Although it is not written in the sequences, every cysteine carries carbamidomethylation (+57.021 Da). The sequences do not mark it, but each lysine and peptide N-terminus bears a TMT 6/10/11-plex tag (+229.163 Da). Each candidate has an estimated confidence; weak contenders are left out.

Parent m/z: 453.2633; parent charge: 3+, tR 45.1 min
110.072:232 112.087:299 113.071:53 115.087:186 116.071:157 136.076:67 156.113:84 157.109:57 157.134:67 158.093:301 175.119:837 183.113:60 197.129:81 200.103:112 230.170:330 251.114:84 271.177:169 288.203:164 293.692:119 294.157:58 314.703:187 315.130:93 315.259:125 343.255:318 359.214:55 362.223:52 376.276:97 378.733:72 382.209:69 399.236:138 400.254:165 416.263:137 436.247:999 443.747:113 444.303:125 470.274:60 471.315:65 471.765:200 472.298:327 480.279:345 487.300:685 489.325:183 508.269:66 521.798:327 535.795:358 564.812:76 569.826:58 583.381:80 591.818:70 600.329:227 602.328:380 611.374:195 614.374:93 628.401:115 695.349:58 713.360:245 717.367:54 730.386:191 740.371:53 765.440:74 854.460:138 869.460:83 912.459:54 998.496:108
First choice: LERQDAQIR [very high, 99%]
Mods: only the fixed ones
Formula: C54[13C]4H101N18[15N]O18
Calculated monoisotopic mass: 1356.7677 Da
Intensity explained: 69%
Bonds covered: 8 of 8
Residues whose order the peaks leave open: none
Assignments:
y1: 175.12
y2: 288.20
y3: 416.26
y4: 487.30
y5: 602.33
y6: 730.39
y7^2+: 443.75
y8^2+: 508.27
b1: 343.26
b2: 472.30
b3: 628.40
b3^2+: 314.70
b4^2+: 378.73
b5^2+: 436.25
b6^2+: 471.77
b7^2+: 535.80
y1-H2O: 157.11
y1-NH3: 158.09
y2-NH3: 271.18
y3-NH3: 399.24
y4-NH3: 470.27
y6-NH3: 713.36
y7-NH3: 869.46
y8-NH3: 998.50
b3-NH3: 611.37
b5-NH3: 854.46
a1: 315.26
a2: 444.30
internal AQ: 200.10
internal QDA: 315.13
imm R-NH3: 112.09
cleaved tag: 230.17

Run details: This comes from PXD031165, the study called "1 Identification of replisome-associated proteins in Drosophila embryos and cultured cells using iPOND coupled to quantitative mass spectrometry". The sample material stems from Drosophila melanogaster. Sample conditions: extract: iPOND streptavidin pull-down of EdU-labelled nascent chromatin; multiplexed conditions: EdU pulse and thymidine chase replicates. Enzyme: trypsin. Fragmentation: HCD.